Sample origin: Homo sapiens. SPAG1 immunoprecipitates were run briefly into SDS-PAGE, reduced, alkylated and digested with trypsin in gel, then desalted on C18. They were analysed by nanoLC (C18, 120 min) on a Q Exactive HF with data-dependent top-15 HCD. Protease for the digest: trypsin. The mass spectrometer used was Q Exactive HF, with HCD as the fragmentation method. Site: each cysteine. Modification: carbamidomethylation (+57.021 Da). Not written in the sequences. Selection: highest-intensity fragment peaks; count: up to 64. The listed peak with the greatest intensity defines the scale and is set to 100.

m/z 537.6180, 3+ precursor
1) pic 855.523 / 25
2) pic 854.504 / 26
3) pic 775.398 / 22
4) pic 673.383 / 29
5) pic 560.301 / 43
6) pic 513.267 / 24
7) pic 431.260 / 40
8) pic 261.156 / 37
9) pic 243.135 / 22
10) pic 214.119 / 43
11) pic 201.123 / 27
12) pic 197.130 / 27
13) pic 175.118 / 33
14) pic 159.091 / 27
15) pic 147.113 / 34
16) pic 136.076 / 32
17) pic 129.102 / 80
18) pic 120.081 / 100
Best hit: VNVEAPDVNLEGLGGK, 0.90
Modified residues: none
Molecular formula: C69H115N19O25
Calculated mass: 1609.8312 Da
Explained intensity: 49%
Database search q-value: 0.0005
Protein: Neuroblast differentiation-associated protein AHNAK (AHNAK, Q09666)
Position in protein: 664-679
Organism: Homo sapiens
Neutral mass: 1609.832 Da
Residues whose order the peaks leave open: V1-N2, V3-A5, P6-N9, G12-L13
Annotation: 129.102 [y1-H2O] | 147.113 [y1] | 214.119 [b2] | 261.156 [y3] | 431.260 [y5] | 513.267 [b5] | 560.301 [y6] | 673.383 [y7]